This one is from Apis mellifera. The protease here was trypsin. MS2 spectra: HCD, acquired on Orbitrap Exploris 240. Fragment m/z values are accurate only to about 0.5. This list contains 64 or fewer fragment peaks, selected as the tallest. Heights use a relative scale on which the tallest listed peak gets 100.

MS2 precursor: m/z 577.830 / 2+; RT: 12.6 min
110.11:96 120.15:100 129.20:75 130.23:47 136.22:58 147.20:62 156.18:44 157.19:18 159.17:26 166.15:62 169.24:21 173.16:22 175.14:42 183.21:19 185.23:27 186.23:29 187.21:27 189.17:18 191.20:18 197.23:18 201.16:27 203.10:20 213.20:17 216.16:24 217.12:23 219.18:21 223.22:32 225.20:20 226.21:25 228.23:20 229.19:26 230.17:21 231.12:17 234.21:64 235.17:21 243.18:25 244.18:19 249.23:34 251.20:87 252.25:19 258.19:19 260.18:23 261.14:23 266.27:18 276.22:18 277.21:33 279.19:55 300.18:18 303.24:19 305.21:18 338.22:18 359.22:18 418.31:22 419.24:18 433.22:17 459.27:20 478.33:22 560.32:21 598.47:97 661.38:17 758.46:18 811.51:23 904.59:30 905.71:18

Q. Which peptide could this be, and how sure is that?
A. IHSINATLASK (prob. 0.99)

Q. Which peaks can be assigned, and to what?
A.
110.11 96 immonium H
120.15 100 unassigned
129.20 75 y1-H2O
130.23 47 unassigned
136.22 58 unassigned
147.20 62 y1
156.18 44 unassigned
157.19 18 unassigned
159.17 26 unassigned
166.15 62 unassigned
169.24 21 unassigned
173.16 22 unassigned
175.14 42 unassigned
183.21 19 unassigned
185.23 27 unassigned
186.23 29 unassigned
187.21 27 unassigned
189.17 18 unassigned
191.20 18 unassigned
197.23 18 unassigned
201.16 27 unassigned
203.10 20 unassigned
213.20 17 unassigned
216.16 24 y2-H2O
217.12 23 unassigned
219.18 21 unassigned
223.22 32 a2
225.20 20 unassigned
226.21 25 unassigned
228.23 20 unassigned
229.19 26 unassigned
230.17 21 unassigned
231.12 17 unassigned
234.21 64 y2
235.17 21 unassigned
243.18 25 unassigned
244.18 19 unassigned
249.23 34 unassigned
251.20 87 b2
252.25 19 unassigned
258.19 19 unassigned
260.18 23 y5²⁺
261.14 23 unassigned
266.27 18 unassigned
276.22 18 unassigned
277.21 33 unassigned
279.19 55 unassigned
300.18 18 unassigned
303.24 19 unassigned
305.21 18 y3
338.22 18 b3
359.22 18 unassigned
418.31 22 y4
419.24 18 unassigned
433.22 17 b4-H2O
459.27 20 unassigned
478.33 22 unassigned
560.32 21 unassigned
598.47 97 unassigned
661.38 17 unassigned
758.46 18 unassigned
811.51 23 unassigned
904.59 30 y9
905.71 18 y9 isotope

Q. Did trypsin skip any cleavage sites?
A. Count: 0.

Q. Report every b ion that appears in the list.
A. b2 and b3.

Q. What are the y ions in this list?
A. y1, y2, y3, y4, y5 and y9.